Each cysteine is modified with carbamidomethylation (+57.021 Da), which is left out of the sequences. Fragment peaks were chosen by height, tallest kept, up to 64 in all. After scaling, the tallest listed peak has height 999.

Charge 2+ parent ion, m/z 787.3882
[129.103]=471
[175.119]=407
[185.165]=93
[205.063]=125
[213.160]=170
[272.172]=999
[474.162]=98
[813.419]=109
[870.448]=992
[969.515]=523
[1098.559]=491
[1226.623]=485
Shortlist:
1) LSM[+15.9949]GAEVGTYFQVR 0.90
PTMs: oxidation on M3; Calculated mass: 1572.7606 Da; Share of listed intensity explained: 63%; Neutral mass: 1572.762 Da
Labelled peaks:
mz,ion
175.119,y1
205.063,M[+15.9949]G internal
813.419,y6
870.448,y7
969.515,y8
1098.559,y9
1226.623,y11

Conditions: The material is from Microbacterium sp. The sample: strain: HG3. Peptides were generated by digestion with trypsin. The experiment used Q Exactive HF as its mass spectrometer.